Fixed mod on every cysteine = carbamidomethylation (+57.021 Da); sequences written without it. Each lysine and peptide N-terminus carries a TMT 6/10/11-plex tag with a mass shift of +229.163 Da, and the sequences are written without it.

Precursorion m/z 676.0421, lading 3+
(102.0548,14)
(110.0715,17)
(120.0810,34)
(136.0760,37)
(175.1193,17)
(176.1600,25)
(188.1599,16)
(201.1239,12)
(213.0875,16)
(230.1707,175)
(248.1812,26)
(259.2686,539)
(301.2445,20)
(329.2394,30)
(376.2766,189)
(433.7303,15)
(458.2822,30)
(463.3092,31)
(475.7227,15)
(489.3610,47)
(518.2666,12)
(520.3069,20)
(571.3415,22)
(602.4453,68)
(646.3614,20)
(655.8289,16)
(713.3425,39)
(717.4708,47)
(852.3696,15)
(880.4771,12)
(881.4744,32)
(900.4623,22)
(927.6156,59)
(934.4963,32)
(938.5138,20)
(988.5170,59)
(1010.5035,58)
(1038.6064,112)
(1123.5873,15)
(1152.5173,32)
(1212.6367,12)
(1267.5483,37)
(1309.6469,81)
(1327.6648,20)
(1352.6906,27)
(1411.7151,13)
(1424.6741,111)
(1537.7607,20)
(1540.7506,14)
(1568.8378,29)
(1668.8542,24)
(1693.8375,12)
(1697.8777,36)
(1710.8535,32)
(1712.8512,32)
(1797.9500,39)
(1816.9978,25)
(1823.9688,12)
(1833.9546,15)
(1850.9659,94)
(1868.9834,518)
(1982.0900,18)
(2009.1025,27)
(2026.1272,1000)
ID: VETSVQDIADDLIK + a sodium ion in place of a proton (+21.982 Da) (site open)
Assignment confidence: highly likely, 90%
Organism: Bacillus subtilis; Measured neutral mass: 2025.104 Da
Ions assigned: imm E at 102.0548, cleaved tag at 230.1707, a1 at 301.2445, b1 at 329.2394, y1 at 376.2766, b2 at 458.2822, y2 at 489.3610, y3 at 602.4453, b4 at 646.3614, y4 at 717.4708, b7 at 1010.5035, b8 at 1123.5873, b10 at 1309.6469, b11 at 1424.6741, b12 at 1537.7607, y12 at 1568.8378, y13 at 1697.8777

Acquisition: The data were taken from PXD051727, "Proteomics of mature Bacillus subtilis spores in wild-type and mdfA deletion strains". The specimen is from Bacillus subtilis PY79. The sample: strain: PY79; material: mature spores; extract: high pH reversed-phase peptide fraction; fraction: 2. The protease used was trypsin. MS/MS acquired on Orbitrap Fusion.